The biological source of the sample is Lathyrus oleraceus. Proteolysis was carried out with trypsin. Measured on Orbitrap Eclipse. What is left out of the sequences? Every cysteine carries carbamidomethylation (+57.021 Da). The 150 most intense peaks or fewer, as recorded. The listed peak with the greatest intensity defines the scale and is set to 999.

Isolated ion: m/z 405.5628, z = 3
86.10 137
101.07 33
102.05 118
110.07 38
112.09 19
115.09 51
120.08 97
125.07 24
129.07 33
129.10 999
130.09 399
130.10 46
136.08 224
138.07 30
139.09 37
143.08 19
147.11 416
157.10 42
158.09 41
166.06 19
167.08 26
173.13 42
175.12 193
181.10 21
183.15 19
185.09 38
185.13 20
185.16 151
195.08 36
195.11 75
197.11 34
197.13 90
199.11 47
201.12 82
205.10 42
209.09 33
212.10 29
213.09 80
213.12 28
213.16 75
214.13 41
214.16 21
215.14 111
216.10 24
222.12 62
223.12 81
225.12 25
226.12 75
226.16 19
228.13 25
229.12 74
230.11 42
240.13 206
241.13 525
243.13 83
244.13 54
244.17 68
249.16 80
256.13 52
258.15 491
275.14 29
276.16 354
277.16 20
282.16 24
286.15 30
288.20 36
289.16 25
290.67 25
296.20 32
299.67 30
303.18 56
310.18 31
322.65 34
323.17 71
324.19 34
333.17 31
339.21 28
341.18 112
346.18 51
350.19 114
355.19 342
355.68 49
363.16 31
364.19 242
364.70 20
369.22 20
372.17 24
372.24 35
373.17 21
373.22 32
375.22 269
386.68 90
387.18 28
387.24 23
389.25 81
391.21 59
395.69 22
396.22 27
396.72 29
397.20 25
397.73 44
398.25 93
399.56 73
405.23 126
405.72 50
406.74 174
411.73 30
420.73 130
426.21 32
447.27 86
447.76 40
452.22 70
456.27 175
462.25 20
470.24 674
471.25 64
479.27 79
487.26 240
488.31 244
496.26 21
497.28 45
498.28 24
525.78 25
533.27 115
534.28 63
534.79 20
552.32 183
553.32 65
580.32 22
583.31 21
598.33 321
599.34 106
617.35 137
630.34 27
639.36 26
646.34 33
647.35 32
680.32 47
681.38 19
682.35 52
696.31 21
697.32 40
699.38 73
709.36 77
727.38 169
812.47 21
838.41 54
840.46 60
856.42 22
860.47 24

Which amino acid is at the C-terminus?
K (lysine).

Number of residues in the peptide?
10 residues long.

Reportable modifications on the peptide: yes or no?
None.

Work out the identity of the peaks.
- 147.11: y1
- 276.16: y2
- 375.22: y3
- 488.31: y4
- 617.35: y5
- 860.47: y7
- 479.27: y8²⁺
- 470.24: b4
- 598.33: b5
- 299.67: b5²⁺
- 727.38: b6
- 364.19: b6²⁺
- 840.46: b7
- 420.73: b7²⁺
- 129.10: y1-H2O
- 130.09: y1-NH3
- 258.15: y2-H2O
- 241.13: b2-NH3
- 580.32: b5-H2O
- 290.67: b5-H2O²⁺
- 709.36: b6-H2O
- 355.19: b6-H2O²⁺
- 411.73: b7-H2O²⁺
- 525.78: b9-H2O²⁺
- 699.38: a6
- 812.47: a7
- 399.56: parent-H2O³⁺
- 185.09: int(PD-CO)
- 185.16: int(LV-CO)
- 201.12: int(VE-CO)
- 213.09: int(PD)
- 213.16: int(LV)
- 215.14: int(EL-CO)
- 225.12: int(EL-H2O)
- 229.12: int(VE)
- 243.13: int(EL)
- 244.13: int(DK)
- 341.18: int(PDK)
- 373.17: int(DKE)
- 497.28: int(RPDK)
- 583.31: int(PDKEL)
- 86.10: L/I immonium
- 102.05: E immonium
- 112.09: R-NH3 immonium
- 130.10: y1-H2O iso1
- 498.28: int(RPDK) iso1
- 599.34: b5 iso1

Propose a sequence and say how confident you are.
TRPDKELVEK
Reliability: confident
Other possibilities: none close